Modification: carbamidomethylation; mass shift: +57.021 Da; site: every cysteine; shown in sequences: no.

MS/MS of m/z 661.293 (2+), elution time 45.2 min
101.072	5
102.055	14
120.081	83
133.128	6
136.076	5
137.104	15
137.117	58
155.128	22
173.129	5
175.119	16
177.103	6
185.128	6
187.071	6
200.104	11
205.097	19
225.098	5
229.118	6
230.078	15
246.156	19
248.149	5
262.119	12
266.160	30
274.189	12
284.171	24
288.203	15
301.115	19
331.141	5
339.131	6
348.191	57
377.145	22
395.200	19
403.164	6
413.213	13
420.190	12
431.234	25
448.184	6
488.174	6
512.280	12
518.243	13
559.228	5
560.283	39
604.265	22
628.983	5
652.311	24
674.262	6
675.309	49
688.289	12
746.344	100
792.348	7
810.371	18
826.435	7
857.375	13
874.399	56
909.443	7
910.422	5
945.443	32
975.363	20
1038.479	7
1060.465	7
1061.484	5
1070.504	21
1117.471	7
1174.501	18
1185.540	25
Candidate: FGGDAQADEGQAR, 99%
Modified residues: none | Elemental formula: C53H80N18O22 | Monoisotopic mass: 1320.5695 Da | Explained intensity: 52% | Protein: DNA replication licensing factor MCM5 (MCM5, P33992) | Location: 15-27 | Order not fixed by the main ion series: G10-Q11
Explained peaks: 101.072 immonium Q | 102.055 immonium E | 120.081 immonium F | 175.119 y1 | 177.103 a2 | 187.071 internal DA | 200.104 internal AQ | 205.097 b2 | 230.078 internal GGD | 246.156 y2 | 262.119 b3 | 301.115 internal GGDA | 377.145 b4 | 420.190 a5 | 431.234 y4 | 448.184 b5 | 560.283 y5 | 675.309 y6 | 746.344 y7 | 857.375 y8-NH3 | 874.399 y8 | 945.443 y9 | 1060.465 y10 | 1174.501 y12

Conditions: Organism: Homo sapiens. Fragmentation was done with HCD.